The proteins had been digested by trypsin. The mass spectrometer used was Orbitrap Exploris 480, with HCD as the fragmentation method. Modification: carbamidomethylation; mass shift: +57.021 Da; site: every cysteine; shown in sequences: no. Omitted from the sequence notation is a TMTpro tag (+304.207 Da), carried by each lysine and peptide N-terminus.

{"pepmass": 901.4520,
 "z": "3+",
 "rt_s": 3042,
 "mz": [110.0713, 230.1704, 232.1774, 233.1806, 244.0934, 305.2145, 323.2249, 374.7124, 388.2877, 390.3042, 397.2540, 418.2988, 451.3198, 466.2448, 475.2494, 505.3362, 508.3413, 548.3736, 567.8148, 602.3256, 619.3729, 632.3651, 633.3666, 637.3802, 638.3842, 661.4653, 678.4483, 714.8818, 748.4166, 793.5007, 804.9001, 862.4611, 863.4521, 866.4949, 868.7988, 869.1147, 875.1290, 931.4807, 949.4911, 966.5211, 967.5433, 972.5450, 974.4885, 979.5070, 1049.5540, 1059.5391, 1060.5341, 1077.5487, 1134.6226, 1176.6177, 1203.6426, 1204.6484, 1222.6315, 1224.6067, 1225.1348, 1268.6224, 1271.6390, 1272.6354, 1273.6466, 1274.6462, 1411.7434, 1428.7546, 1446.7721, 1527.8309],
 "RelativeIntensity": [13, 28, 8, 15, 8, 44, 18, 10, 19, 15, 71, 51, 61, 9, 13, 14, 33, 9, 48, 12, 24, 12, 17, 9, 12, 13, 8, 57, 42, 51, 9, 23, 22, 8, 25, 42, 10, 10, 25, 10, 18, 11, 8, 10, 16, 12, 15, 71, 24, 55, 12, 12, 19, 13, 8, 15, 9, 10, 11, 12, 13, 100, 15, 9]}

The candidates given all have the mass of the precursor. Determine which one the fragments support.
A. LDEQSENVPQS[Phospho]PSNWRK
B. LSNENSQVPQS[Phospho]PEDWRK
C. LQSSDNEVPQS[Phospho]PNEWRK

Option B.

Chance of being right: 0.99
Peak assignments: y9-H3PO4 (1428.7546) | y3++ (397.2540) | b7 (1077.5487) | y1 (451.3198) | y9-H3PO4++ (714.8818) | b8 (1176.6177) | y3 (793.5007) | b1 (418.2988) | y6++ (567.8148) | intact tag (305.2145) | b4 (748.4166) | precursor-H3PO4+++ (868.7988) | b6 (949.4911) | b3 (619.3729) | y6 (1134.6226) | b5 (862.4611) | a7 (1049.5540) | b7-H2O iso1 (1060.5341) | a1 (390.3042) | y7-H3PO4 iso1 (1204.6484) | y7-H3PO4 (1203.6426) | b7-H2O (1059.5391) | y7-H3PO4++ (602.3256) | b6-H2O (931.4807) | y10-H3PO4 (1527.8309) | internal NE (244.0934)